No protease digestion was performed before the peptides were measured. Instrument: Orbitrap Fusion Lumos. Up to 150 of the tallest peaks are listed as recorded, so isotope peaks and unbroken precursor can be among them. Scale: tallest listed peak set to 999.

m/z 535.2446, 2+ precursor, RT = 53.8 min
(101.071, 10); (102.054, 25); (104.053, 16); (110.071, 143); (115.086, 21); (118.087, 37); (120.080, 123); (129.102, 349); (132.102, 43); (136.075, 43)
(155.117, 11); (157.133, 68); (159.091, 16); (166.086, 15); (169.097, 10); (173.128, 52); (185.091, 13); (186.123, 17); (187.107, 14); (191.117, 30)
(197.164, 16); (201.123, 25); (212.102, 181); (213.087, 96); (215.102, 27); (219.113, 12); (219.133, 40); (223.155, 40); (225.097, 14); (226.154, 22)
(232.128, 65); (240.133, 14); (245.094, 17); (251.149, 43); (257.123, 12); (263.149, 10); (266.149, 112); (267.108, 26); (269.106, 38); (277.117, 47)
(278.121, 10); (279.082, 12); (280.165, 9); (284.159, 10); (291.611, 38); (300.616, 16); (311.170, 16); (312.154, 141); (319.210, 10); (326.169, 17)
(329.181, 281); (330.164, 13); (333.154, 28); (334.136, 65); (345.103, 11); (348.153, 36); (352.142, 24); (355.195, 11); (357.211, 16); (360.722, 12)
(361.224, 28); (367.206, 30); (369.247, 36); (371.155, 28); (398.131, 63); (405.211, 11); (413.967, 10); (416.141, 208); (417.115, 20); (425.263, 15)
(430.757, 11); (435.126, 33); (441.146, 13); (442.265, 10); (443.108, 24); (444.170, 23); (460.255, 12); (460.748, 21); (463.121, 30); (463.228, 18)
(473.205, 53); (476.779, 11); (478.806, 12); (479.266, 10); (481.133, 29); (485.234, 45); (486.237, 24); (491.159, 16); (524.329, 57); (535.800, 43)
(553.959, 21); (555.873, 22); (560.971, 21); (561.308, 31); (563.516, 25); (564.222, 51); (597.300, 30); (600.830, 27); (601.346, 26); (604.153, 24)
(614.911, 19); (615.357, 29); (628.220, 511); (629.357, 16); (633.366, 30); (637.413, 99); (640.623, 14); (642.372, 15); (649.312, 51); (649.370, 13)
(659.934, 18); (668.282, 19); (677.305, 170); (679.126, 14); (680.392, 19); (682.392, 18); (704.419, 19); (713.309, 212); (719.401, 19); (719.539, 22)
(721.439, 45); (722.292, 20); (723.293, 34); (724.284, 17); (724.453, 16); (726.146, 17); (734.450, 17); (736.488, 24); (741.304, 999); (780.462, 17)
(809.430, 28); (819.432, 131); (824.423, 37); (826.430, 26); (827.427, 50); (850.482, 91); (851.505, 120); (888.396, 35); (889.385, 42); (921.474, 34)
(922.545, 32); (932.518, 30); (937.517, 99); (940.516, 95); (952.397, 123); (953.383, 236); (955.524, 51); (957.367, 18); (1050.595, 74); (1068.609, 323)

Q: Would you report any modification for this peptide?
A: Yes, as follows: oxidation on M3.

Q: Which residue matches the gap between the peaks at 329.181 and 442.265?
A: The peaks are 113.084 apart, matching leucine or isoleucine (L/I) with residue mass 113.084.

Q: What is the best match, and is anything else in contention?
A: HMM(ox)PDLPNV, good; HM(ox)MPDLPNV, speculative
These differ only in where the modification sits.

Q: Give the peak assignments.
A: 104.05 = imm. M | 110.07 = imm. H | 118.09 = y(1)+ | 215.10 = y(2)-NH3+ | 232.13 = y(2)+ | 269.11 = b(2)+ | 311.17 = y(3)-H2O+ | 312.15 = y(3)-NH3+ | 326.17 = int(PDL) | 329.18 = y(3)+ | 352.14 = b(3)-CH4SO+ | 371.16 = b(6)++ | 398.13 = b(3)-H2O+ | 416.14 = b(3)+ | 442.27 = y(4)+ | 473.21 = int(M(ox)PDL) | 491.16 = int(MM(ox)PD) | 564.22 = b(5)-CH4SO+ | 628.22 = b(5)+ | 677.31 = b(6)-CH4SO+ | 713.31 = a(6)+ | 723.29 = b(6)-H2O+ | 741.30 = b(6)+ | 888.40 = b(8)-CH4SO+ | 952.40 = b(8)+

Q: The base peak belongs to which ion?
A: At m/z 741.304 the ion is b(6)+, which denotes the first 6 residues (HMMPDL), charge 1+.

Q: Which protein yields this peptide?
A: Elongator complex protein 3 (ELP3, Q9H9T3, Homo sapiens), residues 284 to 292.

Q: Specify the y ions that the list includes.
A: y1, y2, y3 and y4.